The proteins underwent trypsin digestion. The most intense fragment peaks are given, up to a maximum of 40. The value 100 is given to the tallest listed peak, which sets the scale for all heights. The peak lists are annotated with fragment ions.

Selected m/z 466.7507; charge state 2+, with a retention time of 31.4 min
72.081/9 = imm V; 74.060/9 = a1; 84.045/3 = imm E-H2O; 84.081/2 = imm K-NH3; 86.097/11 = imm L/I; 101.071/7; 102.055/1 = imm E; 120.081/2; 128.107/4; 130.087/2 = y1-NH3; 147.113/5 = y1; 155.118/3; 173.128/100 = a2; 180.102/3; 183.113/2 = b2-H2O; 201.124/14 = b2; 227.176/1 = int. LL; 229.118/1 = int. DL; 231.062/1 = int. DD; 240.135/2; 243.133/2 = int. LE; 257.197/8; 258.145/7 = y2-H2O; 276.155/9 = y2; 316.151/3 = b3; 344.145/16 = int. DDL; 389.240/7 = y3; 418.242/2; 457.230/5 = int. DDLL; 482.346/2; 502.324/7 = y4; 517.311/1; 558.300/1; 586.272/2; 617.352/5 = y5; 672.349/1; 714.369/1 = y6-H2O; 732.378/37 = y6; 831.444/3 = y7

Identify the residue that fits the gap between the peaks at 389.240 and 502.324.
gap=113.084; residue=leucine or isoleucine (L/I); residue mass=113.084

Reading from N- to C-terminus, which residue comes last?
Lysine (K)

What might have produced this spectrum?
TVDDLLEK
Match confidence: very high, 99%
Other candidates: none

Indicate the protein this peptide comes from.
Cytochrome P450 55A2 (SMACR_06378, A0A8S8ZM84), residues 162 to 169.

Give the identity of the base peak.
Ion: a2. m/z: 173.128. Corresponds to the first 2 residues (TV), charge 1+, minus CO.